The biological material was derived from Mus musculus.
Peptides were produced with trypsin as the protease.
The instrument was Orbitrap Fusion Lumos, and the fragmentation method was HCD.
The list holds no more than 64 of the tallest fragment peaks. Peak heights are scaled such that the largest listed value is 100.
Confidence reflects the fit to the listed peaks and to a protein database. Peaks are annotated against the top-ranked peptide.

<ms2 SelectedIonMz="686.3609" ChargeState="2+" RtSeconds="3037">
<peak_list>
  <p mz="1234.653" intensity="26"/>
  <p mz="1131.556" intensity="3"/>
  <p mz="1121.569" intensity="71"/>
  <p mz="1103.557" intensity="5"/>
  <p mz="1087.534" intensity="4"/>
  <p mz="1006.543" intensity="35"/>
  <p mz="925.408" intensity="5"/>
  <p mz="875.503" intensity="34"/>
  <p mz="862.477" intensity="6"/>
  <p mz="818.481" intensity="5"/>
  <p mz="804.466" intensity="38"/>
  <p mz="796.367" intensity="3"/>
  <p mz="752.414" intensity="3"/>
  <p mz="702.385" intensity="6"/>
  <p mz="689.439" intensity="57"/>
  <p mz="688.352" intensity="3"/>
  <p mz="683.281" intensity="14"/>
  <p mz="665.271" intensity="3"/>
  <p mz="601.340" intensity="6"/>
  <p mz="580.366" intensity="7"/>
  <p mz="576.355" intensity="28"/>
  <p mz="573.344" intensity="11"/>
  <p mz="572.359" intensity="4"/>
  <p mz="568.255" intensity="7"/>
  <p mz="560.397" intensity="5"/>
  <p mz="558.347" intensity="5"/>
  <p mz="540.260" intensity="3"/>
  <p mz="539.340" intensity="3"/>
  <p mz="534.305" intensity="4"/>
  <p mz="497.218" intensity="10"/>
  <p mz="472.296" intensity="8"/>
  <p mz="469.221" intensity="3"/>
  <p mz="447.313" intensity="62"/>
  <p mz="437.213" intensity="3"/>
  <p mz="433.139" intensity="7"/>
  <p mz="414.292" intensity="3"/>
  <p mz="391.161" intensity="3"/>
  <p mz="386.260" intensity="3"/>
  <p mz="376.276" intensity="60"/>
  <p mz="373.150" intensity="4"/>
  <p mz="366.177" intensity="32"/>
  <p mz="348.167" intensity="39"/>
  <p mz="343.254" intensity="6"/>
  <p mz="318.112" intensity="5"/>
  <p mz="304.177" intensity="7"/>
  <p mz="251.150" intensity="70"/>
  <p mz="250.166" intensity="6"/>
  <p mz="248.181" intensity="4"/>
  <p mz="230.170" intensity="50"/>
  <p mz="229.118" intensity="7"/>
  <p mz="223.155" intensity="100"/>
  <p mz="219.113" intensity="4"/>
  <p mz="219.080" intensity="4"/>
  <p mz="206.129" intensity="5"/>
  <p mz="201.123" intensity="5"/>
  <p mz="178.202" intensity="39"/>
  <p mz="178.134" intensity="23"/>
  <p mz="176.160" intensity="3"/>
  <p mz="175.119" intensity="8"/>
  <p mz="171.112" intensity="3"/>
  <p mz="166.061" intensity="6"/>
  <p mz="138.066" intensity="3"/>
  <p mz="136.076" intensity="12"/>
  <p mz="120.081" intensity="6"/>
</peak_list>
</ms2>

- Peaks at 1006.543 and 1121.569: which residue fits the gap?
  For a gap of 115.026, the match is aspartate (D), with residue mass 115.027.

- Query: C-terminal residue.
  Lysine, K.

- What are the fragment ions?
  376.28 (y1 +K(tmt)), 447.31 (y2 +A), 576.36 (y3 +E), 689.44 (y4 +L), 804.47 (y5 +D), 875.50 (y6 +A), 1006.54 (y7 +M), 1121.57 (y8 +D), 1234.65 (y9 +L), 251.15 (b2 +HL), 366.18 (b3 +D), 497.22 (b4 +M), 568.26 (b5 +A), 683.28 (b6 +D), 796.37 (b7 +L), 925.41 (b8 +E), 558.35 (y3-H2O), 1103.56 (y8-H2O), 348.17 (b3-H2O), 665.27 (b6-H2O), 223.16 (a2), 469.22 (a4), 540.26 (a5), 201.12 (internal LD-CO), 229.12 (internal LD), 318.11 (internal DMA), 433.14 (internal DMAD), 230.17 (cleaved tag)

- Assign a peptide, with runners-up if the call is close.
  - HLDMADLEAK(tmt), 99%